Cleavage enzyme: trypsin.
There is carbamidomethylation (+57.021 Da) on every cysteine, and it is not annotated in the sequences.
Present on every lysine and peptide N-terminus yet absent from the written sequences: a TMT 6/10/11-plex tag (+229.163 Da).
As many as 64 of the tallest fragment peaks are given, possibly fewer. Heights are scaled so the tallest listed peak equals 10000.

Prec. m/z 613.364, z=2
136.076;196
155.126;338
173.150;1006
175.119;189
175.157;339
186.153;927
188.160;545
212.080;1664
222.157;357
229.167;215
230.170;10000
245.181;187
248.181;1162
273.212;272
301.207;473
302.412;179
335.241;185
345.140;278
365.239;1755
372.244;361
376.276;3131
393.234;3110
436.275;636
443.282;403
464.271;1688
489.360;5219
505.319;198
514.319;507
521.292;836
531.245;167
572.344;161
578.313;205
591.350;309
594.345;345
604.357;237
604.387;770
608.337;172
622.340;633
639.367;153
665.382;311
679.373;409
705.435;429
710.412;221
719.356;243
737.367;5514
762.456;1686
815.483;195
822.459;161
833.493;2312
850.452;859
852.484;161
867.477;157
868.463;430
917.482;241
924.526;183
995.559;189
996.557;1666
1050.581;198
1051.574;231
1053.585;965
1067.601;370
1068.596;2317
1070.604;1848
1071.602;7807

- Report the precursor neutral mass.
  1224.713 Da, where the mass equals 2 times (m/z − 1.00728).

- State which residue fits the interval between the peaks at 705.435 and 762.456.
  Spacing 57.021 -> glycine (G), residue mass 57.021.

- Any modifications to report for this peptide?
  No modifications to list.

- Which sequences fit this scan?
  YAGTDIK (prob. 99%)

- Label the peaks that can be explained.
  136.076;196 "immonium Y"
155.126;338 "unknown"
173.150;1006 "unknown"
175.119;189 "unknown"
175.157;339 "unknown"
186.153;927 "unknown"
188.160;545 "unknown"
212.080;1664 "unknown"
222.157;357 "unknown"
229.167;215 "unknown"
230.170;10000 "intact tag"
245.181;187 "unknown"
248.181;1162 "unknown"
273.212;272 "unknown"
301.207;473 "unknown"
302.412;179 "unknown"
335.241;185 "unknown"
345.140;278 "internal-AGTD"
365.239;1755 "a1"
372.244;361 "unknown"
376.276;3131 "y1"
393.234;3110 "b1"
436.275;636 "a2"
443.282;403 "unknown"
464.271;1688 "b2"
489.360;5219 "y2"
505.319;198 "unknown"
514.319;507 "unknown"
521.292;836 "b3"
531.245;167 "unknown"
572.344;161 "unknown"
578.313;205 "unknown"
591.350;309 "unknown"
594.345;345 "a4"
604.357;237 "parent-H2O 2+"
604.387;770 "y3"
608.337;172 "unknown"
622.340;633 "b4"
639.367;153 "unknown"
665.382;311 "unknown"
679.373;409 "unknown"
705.435;429 "y4"
710.412;221 "unknown"
719.356;243 "b5-H2O"
737.367;5514 "b5"
762.456;1686 "y5"
815.483;195 "y6-H2O"
822.459;161 "a6"
833.493;2312 "y6"
850.452;859 "b6"
852.484;161 "unknown"
867.477;157 "unknown"
868.463;430 "unknown"
917.482;241 "unknown"
924.526;183 "unknown"
995.559;189 "unknown"
996.557;1666 "unknown"
1050.581;198 "unknown"
1051.574;231 "unknown"
1053.585;965 "unknown"
1067.601;370 "unknown"
1068.596;2317 "unknown"
1070.604;1848 "unknown"
1071.602;7807 "unknown"

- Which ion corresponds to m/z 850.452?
  The peak at m/z 850.452 is assigned to b6, which represents the first 6 residues (YAGTDI), charge 1+.

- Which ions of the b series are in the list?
  b1, b2, b3, b4, b5 and b6.

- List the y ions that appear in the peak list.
  y1, y2, y3, y4, y5 and y6.